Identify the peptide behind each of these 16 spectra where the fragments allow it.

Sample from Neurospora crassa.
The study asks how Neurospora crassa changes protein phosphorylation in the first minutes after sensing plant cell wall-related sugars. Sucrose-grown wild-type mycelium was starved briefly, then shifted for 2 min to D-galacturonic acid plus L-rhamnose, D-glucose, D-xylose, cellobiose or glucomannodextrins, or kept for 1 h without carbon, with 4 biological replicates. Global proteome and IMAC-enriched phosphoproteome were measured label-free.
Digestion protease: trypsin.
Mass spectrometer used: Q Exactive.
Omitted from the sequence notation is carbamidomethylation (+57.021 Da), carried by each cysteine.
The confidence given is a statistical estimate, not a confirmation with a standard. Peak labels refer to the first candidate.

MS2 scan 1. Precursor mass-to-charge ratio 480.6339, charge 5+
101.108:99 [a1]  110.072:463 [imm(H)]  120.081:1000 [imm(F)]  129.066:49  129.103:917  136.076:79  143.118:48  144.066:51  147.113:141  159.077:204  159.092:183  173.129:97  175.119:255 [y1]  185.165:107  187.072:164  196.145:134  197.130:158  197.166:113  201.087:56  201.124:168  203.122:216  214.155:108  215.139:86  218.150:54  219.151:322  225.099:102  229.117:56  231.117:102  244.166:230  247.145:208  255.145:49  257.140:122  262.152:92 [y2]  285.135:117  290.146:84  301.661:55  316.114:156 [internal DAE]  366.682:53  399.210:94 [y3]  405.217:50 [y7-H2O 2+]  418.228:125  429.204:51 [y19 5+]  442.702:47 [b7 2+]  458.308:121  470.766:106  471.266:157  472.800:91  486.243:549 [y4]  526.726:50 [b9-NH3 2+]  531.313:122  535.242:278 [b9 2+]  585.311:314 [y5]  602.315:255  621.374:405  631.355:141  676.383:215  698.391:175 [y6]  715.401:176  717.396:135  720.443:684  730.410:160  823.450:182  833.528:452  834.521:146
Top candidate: KEIESHCANFGLDAELVSHSR (prob. 90%)
Modified residues: only the fixed ones; Error: -0.2 ppm; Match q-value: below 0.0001

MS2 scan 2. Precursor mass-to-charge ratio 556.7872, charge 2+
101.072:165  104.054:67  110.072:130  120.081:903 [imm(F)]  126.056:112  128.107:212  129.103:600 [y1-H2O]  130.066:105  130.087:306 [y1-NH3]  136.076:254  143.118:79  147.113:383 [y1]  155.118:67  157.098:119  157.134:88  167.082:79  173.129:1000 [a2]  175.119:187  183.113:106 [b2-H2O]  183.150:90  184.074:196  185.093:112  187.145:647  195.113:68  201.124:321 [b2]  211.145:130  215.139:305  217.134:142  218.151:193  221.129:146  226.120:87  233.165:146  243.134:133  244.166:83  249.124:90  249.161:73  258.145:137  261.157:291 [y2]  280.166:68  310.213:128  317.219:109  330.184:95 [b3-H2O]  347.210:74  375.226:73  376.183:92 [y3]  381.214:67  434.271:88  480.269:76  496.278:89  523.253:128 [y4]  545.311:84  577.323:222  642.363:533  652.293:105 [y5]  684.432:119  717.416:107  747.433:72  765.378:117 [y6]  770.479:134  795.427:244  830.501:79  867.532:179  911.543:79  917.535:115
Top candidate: VTFLEFDNK (prob. 99%)
Modified residues: none; Error: +4.4 ppm; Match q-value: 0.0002

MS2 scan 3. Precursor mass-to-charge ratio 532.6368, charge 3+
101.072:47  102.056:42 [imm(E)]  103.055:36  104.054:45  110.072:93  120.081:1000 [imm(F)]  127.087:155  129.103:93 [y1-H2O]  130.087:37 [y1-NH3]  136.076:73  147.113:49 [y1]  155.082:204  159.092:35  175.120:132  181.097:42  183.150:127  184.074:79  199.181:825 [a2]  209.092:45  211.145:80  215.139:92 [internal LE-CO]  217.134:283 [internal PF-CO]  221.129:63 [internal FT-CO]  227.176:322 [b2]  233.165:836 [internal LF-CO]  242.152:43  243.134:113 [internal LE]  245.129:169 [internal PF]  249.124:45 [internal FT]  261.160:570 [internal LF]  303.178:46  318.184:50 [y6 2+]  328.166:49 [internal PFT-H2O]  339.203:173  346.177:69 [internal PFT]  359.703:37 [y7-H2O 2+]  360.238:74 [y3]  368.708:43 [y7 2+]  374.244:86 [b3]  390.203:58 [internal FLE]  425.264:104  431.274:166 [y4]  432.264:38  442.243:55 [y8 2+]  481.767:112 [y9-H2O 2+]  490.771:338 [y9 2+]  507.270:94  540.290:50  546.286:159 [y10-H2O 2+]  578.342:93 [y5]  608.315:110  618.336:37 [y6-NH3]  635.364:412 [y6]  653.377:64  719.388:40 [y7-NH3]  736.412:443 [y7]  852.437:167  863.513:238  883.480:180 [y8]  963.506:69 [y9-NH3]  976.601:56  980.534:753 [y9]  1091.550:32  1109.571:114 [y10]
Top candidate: ILFLEPFTGFAGRK (prob. 99%)
Modified residues: none; Error: +0.9 ppm; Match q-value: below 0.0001

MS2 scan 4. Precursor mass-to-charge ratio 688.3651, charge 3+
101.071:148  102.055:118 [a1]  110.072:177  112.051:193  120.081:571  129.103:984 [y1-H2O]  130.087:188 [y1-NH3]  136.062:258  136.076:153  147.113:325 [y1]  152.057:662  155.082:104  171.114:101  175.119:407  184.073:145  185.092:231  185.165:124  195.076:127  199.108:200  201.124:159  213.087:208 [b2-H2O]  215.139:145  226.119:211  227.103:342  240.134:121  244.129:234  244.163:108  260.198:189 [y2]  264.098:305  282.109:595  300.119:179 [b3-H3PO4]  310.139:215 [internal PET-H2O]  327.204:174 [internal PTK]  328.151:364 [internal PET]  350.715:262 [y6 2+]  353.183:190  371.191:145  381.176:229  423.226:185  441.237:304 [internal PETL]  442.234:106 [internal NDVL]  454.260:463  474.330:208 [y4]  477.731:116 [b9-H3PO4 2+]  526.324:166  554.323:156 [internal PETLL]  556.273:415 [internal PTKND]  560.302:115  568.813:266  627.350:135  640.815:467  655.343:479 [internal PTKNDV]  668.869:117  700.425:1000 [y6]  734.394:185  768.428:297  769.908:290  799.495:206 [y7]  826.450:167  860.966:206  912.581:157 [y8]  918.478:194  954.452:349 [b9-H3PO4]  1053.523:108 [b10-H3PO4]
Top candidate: (+42.01)-STS(+79.97)VPTKNDVLVPETLLK (prob. 30%); or (+42.01)-S(+79.97)TSVPTKNDVLVPETLLK (prob. 25%); or (+42.01)-ST(+79.97)SVPTKNDVLVPETLLK (prob. 20%); or (+42.01)-STSVPT(+79.97)KNDVLVPETLLK (prob. 10%)
The doubt is over which residue is modified.

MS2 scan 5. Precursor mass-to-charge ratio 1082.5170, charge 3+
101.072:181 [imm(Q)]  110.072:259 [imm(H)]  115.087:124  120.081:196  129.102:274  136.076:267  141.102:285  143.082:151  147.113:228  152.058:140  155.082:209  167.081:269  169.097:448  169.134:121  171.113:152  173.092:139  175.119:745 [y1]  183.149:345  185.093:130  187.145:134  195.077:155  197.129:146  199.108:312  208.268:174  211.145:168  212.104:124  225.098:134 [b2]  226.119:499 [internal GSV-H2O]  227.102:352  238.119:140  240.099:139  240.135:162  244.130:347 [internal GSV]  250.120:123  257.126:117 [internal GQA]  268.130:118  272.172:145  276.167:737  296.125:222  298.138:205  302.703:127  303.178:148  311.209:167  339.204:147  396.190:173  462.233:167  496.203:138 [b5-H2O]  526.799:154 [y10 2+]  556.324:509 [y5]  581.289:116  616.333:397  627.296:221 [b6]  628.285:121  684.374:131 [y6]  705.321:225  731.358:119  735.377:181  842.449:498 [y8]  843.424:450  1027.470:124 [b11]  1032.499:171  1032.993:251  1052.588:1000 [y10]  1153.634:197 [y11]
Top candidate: HSMSAIGSGQASGTGSVAS(+79.97)PELTPIGTQPANVR (prob. 55%); or HSMSAIGSGQAS(+79.97)GTGSVASPELTPIGTQPANVR (prob. 15%); or HSMSAIGSGQASGTGS(+79.97)VASPELTPIGTQPANVR (prob. 10%); or none of these (prob. 20%)
The doubt is over which residue is modified.

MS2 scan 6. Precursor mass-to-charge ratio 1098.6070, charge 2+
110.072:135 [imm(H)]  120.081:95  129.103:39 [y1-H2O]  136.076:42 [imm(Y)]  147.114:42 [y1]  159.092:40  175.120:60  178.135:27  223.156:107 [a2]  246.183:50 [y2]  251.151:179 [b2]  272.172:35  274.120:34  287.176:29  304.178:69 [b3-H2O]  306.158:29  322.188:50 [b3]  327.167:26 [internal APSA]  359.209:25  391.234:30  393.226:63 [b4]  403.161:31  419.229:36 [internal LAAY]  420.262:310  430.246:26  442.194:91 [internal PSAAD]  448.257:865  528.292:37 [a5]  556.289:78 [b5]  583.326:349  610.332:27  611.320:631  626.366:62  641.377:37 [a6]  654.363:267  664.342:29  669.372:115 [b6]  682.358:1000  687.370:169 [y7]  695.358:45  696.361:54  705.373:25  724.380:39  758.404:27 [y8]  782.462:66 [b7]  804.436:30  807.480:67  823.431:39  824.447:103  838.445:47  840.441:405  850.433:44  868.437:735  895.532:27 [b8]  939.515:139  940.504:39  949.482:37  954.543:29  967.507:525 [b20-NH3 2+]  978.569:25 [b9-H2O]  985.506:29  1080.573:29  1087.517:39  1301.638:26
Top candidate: HLAAYLLLTLGGNTAPSAADVK (prob. 99%)
Modified residues: none; Error: +2.0 ppm; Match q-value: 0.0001

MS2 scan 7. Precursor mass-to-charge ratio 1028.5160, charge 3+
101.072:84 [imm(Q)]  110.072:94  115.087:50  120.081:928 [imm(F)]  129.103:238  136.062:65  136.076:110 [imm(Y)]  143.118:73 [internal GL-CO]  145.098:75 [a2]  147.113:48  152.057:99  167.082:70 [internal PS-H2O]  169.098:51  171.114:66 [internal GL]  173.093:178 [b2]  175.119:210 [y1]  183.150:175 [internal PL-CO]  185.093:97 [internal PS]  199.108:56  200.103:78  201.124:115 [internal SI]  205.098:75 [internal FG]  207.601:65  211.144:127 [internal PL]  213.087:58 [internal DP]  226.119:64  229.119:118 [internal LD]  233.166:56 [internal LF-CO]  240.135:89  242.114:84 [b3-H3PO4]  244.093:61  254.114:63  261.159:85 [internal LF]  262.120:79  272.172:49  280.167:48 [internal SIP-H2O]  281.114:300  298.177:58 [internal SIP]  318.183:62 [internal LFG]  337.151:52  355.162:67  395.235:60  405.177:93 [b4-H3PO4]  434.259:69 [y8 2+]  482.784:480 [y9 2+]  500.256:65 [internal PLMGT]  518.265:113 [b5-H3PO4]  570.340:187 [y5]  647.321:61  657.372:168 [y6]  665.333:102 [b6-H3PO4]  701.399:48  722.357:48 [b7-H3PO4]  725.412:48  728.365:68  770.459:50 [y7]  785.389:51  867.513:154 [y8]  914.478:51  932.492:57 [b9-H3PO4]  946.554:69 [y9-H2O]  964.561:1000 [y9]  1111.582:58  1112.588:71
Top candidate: TAS(+79.97)YLFGPLMGTLDPSSTSIPPLSPGLQR (prob. 30%); or TASYLFGPLMGTLDPSS(+79.97)TSIPPLSPGLQR (prob. 15%); or TASYLFGPLMGTLDPSST(+79.97)SIPPLSPGLQR (prob. 15%); or TASYLFGPLMGTLDPSSTS(+79.97)IPPLSPGLQR (prob. 15%); or none of these (prob. 25%)
The doubt is over which residue is modified.

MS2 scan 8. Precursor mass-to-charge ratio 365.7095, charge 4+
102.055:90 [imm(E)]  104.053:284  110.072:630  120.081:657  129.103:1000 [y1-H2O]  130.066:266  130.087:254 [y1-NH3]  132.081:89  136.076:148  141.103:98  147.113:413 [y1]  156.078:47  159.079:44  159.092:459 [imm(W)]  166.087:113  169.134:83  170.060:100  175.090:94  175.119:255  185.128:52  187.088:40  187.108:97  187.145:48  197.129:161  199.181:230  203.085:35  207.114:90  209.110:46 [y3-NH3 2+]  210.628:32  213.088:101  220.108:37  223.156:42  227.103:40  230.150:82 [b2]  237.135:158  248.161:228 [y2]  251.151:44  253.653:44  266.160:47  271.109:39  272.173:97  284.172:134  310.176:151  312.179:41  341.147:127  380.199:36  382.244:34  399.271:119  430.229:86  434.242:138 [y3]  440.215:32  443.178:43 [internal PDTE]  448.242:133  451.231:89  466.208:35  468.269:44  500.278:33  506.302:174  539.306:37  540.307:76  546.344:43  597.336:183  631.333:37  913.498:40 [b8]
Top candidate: KTLKPDTEIWTK (prob. 90%)
Modified residues: none; Error: +0.5 ppm; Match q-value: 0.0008

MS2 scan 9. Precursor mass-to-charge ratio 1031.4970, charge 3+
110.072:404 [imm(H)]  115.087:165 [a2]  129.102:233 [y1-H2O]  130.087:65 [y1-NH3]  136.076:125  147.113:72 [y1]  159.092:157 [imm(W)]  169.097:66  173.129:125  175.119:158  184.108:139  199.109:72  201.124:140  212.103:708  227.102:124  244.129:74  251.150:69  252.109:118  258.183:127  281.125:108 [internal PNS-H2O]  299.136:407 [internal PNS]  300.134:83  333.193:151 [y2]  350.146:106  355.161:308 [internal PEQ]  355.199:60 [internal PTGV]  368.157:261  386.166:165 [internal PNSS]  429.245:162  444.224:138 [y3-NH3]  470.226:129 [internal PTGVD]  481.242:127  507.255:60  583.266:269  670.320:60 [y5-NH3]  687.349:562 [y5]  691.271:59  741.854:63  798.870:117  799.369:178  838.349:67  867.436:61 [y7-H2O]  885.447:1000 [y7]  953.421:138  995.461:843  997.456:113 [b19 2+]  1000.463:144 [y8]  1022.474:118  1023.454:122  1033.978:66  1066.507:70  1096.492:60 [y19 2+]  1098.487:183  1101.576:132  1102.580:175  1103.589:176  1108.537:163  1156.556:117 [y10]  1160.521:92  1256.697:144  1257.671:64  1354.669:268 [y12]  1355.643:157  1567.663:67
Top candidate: AAPNSSIFLFHACAHNPTGVDPTPEQWK (prob. 90%)
Modified residues: only the fixed ones; Error: +2.6 ppm; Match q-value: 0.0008

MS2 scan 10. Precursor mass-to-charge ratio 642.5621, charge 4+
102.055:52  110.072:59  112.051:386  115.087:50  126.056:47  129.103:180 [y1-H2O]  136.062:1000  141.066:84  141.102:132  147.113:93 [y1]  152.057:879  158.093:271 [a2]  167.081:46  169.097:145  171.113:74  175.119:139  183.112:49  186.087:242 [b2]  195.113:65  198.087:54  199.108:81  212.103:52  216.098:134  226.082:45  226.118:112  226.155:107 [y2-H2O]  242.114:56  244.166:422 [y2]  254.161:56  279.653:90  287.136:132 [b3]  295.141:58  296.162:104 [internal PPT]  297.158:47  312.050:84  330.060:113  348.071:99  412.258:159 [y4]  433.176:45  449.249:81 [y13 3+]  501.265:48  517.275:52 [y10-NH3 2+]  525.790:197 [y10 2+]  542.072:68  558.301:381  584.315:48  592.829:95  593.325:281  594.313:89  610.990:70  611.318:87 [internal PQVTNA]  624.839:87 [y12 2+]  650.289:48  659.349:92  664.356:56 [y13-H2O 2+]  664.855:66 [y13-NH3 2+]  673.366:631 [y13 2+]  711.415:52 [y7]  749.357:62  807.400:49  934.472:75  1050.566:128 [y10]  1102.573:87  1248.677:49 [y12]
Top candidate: NATSS(+79.97)PQVTNAAPPTPNQGNKPAPK (prob. 70%); or NATS(+79.97)SPQVTNAAPPTPNQGNKPAPK (prob. 15%); or NATSSPQVT(+79.97)NAAPPTPNQGNKPAPK (prob. 5%)
The doubt is over which residue is modified.

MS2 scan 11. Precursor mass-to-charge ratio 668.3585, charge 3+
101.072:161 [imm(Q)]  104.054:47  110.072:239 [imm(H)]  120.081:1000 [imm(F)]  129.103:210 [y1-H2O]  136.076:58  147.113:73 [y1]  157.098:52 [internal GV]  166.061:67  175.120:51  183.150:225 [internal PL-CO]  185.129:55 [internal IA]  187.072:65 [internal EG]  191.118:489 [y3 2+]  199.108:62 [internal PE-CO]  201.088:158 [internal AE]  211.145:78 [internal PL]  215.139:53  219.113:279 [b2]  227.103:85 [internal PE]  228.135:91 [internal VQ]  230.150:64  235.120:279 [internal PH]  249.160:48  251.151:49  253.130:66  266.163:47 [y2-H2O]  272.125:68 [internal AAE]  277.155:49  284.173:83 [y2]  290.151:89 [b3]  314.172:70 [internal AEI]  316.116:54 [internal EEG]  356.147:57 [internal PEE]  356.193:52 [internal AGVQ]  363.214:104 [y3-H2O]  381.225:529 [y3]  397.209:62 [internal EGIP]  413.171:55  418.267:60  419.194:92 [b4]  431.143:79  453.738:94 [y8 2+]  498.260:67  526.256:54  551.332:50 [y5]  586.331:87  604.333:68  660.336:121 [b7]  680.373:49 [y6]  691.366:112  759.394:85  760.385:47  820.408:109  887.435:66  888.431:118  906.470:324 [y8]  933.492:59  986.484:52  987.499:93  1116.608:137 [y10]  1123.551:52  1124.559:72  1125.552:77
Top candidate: FAAEIAGVQPLPEEGIPHK (prob. 99%)
Modified residues: none; Error: +0.6 ppm; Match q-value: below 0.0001

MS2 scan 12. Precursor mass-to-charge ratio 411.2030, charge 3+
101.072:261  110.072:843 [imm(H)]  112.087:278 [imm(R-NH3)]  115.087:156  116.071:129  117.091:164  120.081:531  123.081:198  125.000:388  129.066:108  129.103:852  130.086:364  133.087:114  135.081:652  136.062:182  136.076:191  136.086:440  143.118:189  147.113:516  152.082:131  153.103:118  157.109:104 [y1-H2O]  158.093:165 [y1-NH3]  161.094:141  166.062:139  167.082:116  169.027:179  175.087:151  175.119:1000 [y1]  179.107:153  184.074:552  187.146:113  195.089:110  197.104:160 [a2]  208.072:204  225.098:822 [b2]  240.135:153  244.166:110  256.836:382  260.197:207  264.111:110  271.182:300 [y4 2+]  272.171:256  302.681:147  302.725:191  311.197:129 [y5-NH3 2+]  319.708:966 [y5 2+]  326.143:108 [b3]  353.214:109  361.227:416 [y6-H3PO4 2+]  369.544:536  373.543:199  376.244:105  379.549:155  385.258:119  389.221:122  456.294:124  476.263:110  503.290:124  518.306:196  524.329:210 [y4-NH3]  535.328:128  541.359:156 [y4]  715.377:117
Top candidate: SHTST(+79.97)PPLRR (prob. 95%)
Modified residues: phosphorylation on T5; Error: +0.1 ppm

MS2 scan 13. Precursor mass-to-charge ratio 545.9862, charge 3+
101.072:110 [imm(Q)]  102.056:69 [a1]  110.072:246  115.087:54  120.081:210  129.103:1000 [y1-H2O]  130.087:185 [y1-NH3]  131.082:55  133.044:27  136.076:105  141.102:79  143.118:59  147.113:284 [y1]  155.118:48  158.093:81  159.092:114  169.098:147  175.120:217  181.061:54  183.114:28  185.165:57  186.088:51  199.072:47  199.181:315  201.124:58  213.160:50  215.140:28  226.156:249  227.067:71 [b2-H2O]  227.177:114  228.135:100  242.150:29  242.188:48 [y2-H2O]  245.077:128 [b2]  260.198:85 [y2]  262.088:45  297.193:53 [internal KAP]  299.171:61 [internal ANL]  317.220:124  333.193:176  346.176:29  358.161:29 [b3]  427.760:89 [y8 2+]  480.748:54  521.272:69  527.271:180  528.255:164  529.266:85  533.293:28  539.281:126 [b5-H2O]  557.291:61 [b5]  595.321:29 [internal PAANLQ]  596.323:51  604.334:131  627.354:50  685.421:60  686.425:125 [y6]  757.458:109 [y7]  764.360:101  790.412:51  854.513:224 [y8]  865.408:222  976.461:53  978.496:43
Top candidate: EDIKAPKPAANLQIK (prob. 99%)
Modified residues: none; Error: +0.7 ppm; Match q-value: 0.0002

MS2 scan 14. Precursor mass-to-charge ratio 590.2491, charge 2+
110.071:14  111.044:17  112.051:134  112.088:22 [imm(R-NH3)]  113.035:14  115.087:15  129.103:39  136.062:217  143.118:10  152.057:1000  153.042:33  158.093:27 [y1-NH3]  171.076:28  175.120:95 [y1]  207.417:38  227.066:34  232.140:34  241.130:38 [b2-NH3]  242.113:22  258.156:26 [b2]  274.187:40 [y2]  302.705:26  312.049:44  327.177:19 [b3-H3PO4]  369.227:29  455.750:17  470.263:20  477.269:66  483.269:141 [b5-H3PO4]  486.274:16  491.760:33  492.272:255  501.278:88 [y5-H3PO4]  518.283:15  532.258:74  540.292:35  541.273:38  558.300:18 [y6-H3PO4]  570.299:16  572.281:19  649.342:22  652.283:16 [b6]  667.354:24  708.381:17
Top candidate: TRS(+79.97)VGASS(+79.97)VR (prob. 65%); or TRS(+79.97)VGAS(+79.97)SVR (prob. 35%)
The doubt is over which residue is modified.

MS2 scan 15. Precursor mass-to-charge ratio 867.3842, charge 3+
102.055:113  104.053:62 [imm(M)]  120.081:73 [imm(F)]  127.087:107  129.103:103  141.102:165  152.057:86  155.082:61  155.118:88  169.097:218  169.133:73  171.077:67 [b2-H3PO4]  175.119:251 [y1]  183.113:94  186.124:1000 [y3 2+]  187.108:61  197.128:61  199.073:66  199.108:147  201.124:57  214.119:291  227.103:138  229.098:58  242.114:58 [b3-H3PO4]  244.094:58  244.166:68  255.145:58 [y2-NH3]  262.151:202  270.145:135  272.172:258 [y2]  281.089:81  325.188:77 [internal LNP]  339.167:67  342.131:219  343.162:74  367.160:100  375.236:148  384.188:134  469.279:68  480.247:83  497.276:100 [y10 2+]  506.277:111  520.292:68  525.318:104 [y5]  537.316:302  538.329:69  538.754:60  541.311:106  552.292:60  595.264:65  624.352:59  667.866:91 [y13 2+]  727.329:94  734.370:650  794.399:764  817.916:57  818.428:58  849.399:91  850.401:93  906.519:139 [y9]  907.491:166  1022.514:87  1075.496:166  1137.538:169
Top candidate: TS(+79.97)AATMSSNPGT(+79.97)PPFSPGLNPGVPR (prob. 20%); or TSAAT(+79.97)MSSNPGT(+79.97)PPFSPGLNPGVPR (prob. 10%); or TSAATMS(+79.97)SNPGT(+79.97)PPFSPGLNPGVPR (prob. 10%); or TSAATMSS(+79.97)NPGT(+79.97)PPFSPGLNPGVPR (prob. 5%); or none of these (prob. 55%)
The doubt is over which residue is modified.

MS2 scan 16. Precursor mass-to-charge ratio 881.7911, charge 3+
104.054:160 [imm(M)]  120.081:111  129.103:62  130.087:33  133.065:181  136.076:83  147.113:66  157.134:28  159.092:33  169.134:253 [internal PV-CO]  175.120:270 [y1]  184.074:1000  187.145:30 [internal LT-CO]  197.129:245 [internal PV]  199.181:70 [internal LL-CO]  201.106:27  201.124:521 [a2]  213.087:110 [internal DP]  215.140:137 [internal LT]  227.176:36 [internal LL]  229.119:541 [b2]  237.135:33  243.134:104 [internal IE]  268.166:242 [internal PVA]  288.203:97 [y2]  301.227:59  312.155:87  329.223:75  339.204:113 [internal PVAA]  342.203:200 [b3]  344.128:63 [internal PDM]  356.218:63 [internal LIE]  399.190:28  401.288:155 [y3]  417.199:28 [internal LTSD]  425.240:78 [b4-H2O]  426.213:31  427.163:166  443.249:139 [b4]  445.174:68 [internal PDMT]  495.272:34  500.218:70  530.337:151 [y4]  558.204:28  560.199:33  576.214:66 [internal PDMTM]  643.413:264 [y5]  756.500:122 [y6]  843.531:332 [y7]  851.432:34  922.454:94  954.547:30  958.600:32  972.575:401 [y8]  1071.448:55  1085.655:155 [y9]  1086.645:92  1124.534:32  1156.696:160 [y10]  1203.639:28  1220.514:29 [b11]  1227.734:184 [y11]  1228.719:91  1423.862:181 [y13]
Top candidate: DLLTSDPDMTMPVAAIESLIELLR (prob. 99%)
Modified residues: none; Error: -1.2 ppm; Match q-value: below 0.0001